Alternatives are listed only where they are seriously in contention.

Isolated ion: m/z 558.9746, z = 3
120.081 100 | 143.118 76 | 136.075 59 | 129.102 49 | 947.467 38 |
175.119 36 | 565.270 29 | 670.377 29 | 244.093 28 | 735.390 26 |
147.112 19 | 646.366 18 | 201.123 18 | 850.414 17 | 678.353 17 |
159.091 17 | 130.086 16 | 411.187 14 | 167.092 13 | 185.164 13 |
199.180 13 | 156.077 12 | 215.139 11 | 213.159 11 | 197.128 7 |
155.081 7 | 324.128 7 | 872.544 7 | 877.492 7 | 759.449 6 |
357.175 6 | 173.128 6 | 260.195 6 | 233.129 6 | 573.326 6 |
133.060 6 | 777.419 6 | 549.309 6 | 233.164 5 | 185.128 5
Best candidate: [+57.0215]-HEQILVLDPPTDLK
ID confidence: weak, 60%
Alternatives: H[+57.0215]EQILVLDPPTDLK, very weak, 15%
Too few site-determining ions to place the modification firmly.
Matched peaks (top candidate):
y1-H2O+	129.10
y1-NH3+	130.09
y1+	147.11
a1+	167.09
y2+	260.20
b2+	324.13
b4+	565.27
y5+	573.33
y6+	670.38
b5+	678.35
b6+	777.42

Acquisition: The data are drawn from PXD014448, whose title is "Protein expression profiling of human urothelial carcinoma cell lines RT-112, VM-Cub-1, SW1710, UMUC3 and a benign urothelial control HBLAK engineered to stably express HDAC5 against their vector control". The origin of the sample is Homo sapiens. Sample conditions: strain: RT-112; material: cultured cells; genotype: HDAC5 overexpression (lentiviral); health: urothelial carcinoma; medium: DMEM GlutaMAX with 10% fetal calf serum. The protease here was trypsin. The instrument was Q Exactive, and the fragmentation method was HCD.